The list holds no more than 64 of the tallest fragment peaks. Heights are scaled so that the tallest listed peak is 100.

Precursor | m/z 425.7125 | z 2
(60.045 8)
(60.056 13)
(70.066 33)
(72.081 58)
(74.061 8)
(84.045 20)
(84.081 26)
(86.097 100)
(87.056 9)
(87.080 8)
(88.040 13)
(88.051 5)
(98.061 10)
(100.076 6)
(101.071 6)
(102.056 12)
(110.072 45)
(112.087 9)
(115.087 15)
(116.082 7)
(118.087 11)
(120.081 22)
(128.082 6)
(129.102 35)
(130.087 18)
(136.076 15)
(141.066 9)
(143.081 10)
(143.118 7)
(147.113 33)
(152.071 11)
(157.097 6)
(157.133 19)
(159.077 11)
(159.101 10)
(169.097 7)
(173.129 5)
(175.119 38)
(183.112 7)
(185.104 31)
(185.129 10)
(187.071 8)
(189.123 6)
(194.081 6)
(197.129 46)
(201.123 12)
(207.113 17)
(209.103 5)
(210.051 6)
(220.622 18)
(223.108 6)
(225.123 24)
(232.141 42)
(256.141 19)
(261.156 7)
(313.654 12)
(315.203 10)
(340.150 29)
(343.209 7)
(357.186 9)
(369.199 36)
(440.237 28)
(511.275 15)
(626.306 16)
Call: [Gln->pyro-Glu]-QLDAAHGR
Probability: 99%
Lower-ranked matches: none close
Formula: C35H55N13O12 | Cleavages seen: 6 of 7 | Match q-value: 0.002 | Protein match: Hepatocyte growth factor-regulated tyrosine kinase substrate (hgrs-1, Q17796) | Order taken from the database: Q1-L2
Fragment matches:
86.097: imm. L/I
197.129: a2
110.072: imm. H
232.141: y2
175.119: y1
369.199: y3
340.150: b3
440.237: y4
225.123: b2
84.045: a1
256.141: y5^2
220.622: y4^2
207.113: b2-H2O
626.306: y6
511.275: y5
115.087: AA-CO internal
88.040: imm. D
313.654: y6^2
159.077: DA-CO internal
143.081: AA internal
112.087: imm. R-NH3
187.071: DA internal
101.071: imm. Q
209.103: AH internal

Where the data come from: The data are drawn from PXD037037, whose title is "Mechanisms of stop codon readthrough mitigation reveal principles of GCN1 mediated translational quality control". Species in the dataset: Caenorhabditis elegans and Homo sapiens. Protease: trypsin. Note that the data were acquired on Q Exactive HF with HCD fragmentation.